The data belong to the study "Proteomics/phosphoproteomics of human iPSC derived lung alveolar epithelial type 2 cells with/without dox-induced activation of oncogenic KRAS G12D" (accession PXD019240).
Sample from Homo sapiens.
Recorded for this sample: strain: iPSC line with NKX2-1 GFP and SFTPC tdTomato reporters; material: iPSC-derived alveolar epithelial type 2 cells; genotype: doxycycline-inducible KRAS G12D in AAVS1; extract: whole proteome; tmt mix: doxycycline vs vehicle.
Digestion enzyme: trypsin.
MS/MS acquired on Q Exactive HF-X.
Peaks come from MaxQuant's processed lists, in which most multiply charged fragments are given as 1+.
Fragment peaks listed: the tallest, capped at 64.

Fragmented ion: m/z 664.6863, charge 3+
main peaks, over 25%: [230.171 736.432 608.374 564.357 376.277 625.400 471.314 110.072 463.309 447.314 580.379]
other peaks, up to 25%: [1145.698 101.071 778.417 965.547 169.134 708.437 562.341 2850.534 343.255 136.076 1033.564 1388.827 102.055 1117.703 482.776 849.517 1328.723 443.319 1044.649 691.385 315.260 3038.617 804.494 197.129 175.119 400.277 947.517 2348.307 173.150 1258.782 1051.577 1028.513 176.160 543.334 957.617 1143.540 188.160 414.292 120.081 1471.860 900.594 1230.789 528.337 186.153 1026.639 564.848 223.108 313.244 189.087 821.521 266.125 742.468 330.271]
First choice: (tmt)-LGAHQLDSYSEDAK(tmt) (prob. 99%)
Molecular formula: C81[13C]8H140N20[15N]2O29 | Error: +0.3 ppm | Matched intensity: 62% | Backbone bonds with an ion: 13 of 13 | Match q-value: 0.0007 | Species: Homo sapiens | Measured neutral mass: 1991.037 Da | Order not fixed by the main ion series: none
Interpreted peaks: 101.071 -> immonium Q | 102.055 -> immonium E | 110.072 -> immonium H | 136.076 -> immonium Y | 230.171 -> whole tag | 266.125 -> internal HQ | 315.260 -> a1 | 343.255 -> b1 | 376.277 -> y1 | 400.277 -> b2 | 443.319 -> a3 | 447.314 -> y2 | 471.314 -> b3 | 482.776 -> b7^2 | 562.341 -> y3 | 580.379 -> a4 | 608.374 -> b4 | 691.385 -> y4 | 708.437 -> a5 | 736.432 -> b5 | 778.417 -> y5 | 821.521 -> a6 | 849.517 -> b6 | 947.517 -> b7-17 | 1028.513 -> y7 | 1033.564 -> b8-18 | 1051.577 -> b8 | 1143.540 -> y8